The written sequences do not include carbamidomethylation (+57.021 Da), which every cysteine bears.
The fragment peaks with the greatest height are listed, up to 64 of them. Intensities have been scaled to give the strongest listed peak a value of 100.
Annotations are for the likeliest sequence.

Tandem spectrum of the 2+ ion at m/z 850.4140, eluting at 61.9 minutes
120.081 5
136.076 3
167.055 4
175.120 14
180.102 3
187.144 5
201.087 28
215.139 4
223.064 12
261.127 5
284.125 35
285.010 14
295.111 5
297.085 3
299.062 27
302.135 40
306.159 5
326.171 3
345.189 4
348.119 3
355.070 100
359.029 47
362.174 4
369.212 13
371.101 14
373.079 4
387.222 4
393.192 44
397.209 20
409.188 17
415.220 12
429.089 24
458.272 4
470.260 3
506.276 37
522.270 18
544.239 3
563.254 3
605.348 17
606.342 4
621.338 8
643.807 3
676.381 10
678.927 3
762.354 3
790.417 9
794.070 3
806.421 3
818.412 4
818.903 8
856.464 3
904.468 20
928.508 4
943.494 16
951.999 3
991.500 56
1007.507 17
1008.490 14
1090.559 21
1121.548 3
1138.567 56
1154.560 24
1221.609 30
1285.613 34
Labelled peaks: y9 (991.50) | y10 (1138.57) | y3 (393.19) | b3 (302.14) | y4 (506.28) | b3-H2O (284.13) | y11 (1285.61) | y11-CH4SO (1221.61) | b2 (201.09) | b4-H2O (397.21) | y8 (904.47) | y5 (605.35) | y1 (175.12) | b4 (415.22) | y6 (676.38) | y7 (790.42) | TL-CO internal (187.14) | LM[+15.9949] internal (261.13) | immonium F (120.08) | M[+15.9949]F internal (295.11) | y2 (306.16) | parent-CH4SO++ (818.41) | TL internal (215.14) | a4 (387.22) | TLM[+15.9949] internal (362.17) | y10-NH3 (1121.55) | b5-H2O (544.24)
Potential peptides:
#1 AETLM[+15.9949]FSNNAVISMR (0.99)
Mods: oxidation on M5; Calculated mass: 1698.8069 Da; Mass error: +3.8 ppm; Backbone bonds with an ion: 13 of 14; Protein match: G protein-activated inward rectifier potassium channel 4 (KCNJ5, P48544); Taxon: Homo sapiens; Measured neutral mass: 1698.813 Da; Stretches of unproven order: A1-E2

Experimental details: The sample material stems from Homo sapiens. The proteins were cleaved with trypsin. How were the ions fragmented? By HCD.